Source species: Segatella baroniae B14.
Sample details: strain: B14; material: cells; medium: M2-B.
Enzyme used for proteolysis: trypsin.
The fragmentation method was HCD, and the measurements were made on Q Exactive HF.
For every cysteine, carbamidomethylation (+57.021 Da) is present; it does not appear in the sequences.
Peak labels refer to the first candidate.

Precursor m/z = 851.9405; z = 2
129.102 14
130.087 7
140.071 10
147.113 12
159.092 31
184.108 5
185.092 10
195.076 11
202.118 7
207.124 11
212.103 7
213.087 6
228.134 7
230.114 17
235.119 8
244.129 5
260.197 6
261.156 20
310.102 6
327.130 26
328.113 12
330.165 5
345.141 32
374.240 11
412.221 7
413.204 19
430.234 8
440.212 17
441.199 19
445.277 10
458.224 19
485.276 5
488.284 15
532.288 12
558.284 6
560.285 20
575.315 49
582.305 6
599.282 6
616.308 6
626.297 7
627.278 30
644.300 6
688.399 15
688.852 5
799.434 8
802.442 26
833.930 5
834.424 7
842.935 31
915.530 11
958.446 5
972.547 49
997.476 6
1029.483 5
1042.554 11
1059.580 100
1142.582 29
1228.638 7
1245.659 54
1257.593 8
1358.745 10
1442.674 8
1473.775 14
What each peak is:
- 147.113: y1
- 261.156: y2
- 374.240: y3
- 488.284: y4
- 575.315: y5
- 688.399: y6
- 802.442: y7
- 915.530: y8
- 972.547: y9
- 1059.580: y10
- 1245.659: y11
- 1358.745: y12
- 1473.775: y13
- 230.114: b2
- 345.141: b3
- 458.224: b4
- 644.300: b5
- 129.102: y1-18
- 130.087: y1-17
- 244.129: y2-17
- 558.284: y5-17
- 1042.554: y10-17
- 1228.638: y11-17
- 212.103: b2-18
- 213.087: b2-17
- 327.130: b3-18
- 328.113: b3-17
- 440.212: b4-18
- 441.199: b4-17
- 626.297: b5-18
- 627.278: b5-17
- 997.476: b9-18
- 202.118: a2
- 616.308: a5
- 842.935: parent-18(2+)
- 228.134: internal LN
- 330.165: internal TDL
- 159.092: imm. W
Best candidate: QTDLWSGLNISNLNK
ID confidence: almost certain
Modifications: none
Theoretical neutral mass: 1701.8686 Da
Mass error: -1.3 ppm
Intensity explained: 75%
Bonds covered: 13 of 14
Protein: TonB-dependent outer membrane receptor (PBR_2400, D8DUK7)
Position in protein: 900-914
Stretches of unproven order: Q1-T2